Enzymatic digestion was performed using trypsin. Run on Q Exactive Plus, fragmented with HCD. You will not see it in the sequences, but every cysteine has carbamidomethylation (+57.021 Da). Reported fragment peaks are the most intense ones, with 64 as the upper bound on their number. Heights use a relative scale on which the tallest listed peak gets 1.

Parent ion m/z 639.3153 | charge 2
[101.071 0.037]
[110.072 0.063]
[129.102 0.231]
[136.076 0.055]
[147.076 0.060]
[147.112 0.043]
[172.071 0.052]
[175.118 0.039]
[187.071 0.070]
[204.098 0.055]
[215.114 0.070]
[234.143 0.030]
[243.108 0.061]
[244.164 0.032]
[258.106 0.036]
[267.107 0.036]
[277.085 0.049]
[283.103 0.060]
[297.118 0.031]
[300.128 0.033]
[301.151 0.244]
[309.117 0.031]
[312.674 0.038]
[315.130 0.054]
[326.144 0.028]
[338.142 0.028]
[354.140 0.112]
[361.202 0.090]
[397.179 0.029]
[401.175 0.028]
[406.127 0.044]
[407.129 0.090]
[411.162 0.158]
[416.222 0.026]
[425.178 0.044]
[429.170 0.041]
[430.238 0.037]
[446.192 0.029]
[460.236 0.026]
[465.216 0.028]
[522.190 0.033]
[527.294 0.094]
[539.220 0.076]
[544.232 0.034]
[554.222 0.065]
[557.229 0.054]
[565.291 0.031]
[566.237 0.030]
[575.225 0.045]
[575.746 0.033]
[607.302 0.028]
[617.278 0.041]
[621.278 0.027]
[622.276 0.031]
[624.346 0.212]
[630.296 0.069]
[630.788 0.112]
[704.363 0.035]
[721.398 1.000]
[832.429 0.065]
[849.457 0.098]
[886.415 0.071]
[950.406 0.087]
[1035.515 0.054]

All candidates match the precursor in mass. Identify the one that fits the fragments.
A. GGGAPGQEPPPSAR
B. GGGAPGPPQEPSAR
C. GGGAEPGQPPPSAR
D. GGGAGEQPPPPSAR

Which one? D, GGGAGEQPPPPSAR.

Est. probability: 0.99
Annotation: y1 at 175.118; y4 at 430.238; y5 at 527.294; y6 at 624.346; y7 at 721.398; y7 2+ at 361.202; y8 at 849.457; y10 at 1035.515; b3 at 172.071; b4 at 243.108; b5 at 300.128; b6 at 429.170; b7 at 557.229; y7-NH3 at 704.363; y8-NH3 at 832.429; y8-H2O 2+ at 416.222; b6-H2O at 411.162; b7-H2O at 539.220; a4 at 215.114; a6 at 401.175; internal GE at 187.071; internal EQ at 258.106; internal GEQ-H2O at 297.118; internal GEQ at 315.130; Q immonium at 101.071